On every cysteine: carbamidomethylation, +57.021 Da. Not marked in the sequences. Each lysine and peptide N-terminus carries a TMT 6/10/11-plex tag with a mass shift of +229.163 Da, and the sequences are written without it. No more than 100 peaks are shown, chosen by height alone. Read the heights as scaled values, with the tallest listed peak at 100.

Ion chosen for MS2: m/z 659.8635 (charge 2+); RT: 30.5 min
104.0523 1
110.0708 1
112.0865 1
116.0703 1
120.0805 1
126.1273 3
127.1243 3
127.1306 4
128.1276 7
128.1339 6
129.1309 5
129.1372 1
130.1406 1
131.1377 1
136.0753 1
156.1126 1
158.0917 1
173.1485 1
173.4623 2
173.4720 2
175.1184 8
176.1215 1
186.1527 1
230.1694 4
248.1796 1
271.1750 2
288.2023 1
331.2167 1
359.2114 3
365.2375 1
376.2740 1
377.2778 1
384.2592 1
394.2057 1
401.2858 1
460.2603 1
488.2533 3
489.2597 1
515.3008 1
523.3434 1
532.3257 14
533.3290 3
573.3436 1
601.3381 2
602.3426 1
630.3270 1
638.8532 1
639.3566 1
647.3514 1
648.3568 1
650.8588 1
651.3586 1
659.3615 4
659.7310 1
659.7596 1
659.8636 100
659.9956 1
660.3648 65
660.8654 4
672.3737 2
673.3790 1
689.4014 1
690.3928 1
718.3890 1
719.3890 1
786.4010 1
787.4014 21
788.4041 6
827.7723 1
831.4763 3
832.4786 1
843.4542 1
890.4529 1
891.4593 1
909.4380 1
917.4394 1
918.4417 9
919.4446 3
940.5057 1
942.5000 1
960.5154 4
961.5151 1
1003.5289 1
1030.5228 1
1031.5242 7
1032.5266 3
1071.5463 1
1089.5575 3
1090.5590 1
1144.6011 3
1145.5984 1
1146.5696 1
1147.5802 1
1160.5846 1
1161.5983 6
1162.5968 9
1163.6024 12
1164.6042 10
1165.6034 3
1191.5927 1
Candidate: EELADMLLR (prob. 99%)
PTMs: only the fixed ones
Formula: C54[13C]4H100N13[15N]O18S
Theoretical neutral mass: 1317.7165 Da
Share of listed intensity explained: 82%
Bonds covered: 8 of 8
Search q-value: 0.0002
Species: Chaetomium thermophilum
Neutral mass: 1317.712 Da
Order not shown by the fragments: none
Ion assignments: imm M 104.05; imm R-NH3 112.09; tag reporter 126.13; tag reporter 127.12; tag reporter 127.13; tag reporter 128.13; tag reporter 128.13; tag reporter 129.13; tag reporter 129.14; tag reporter 130.14; tag reporter 131.14; y1-NH3 158.09; y1 175.12; y1 13C 176.12; cleaved tag 230.17; y2-NH3 271.18; y2 288.20; a1 331.22; b1 359.21; y3-NH3 384.26; y3 401.29; a2 460.26; b2 488.25; b2 13C 489.26; y4-NH3 515.30; y4 532.33; y4 13C 533.33; a3 573.34; b3 601.34; b3 13C 602.34; y5-NH3 630.33; y5 647.35; y5 13C 648.36; precursor-H2O^2 650.86; precursor-H2O^2 13C 651.36; precursor^2 659.86; precursor^2 13C 660.36; precursor^2 13C2 660.87; b4 672.37; b4 13C 673.38; y6 718.39; y6 13C 719.39; b5 787.40; b5 13C 788.40; y7 831.48; y7 13C 832.48; b6 918.44; b6 13C 919.44; y8-H2O 942.50; y8 960.52; y8 13C 961.52; a7 1003.53; b7 1031.52; b7 13C 1032.53; b8 1144.60; b8 13C 1145.60

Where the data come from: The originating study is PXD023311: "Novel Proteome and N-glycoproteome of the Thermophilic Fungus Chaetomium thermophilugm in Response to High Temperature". The sample was taken from Thermochaetoides thermophila. Sample details: strain: CGMCC 3.17990; material: mycelium; medium: CCM medium; time: 3 days growth; temperature: 30, 50 and 55 °C mixed in one TMT set; fraction: 14. The digestion used trypsin. Mass spectrometer: Q Exactive Plus. Fragmentation method: HCD.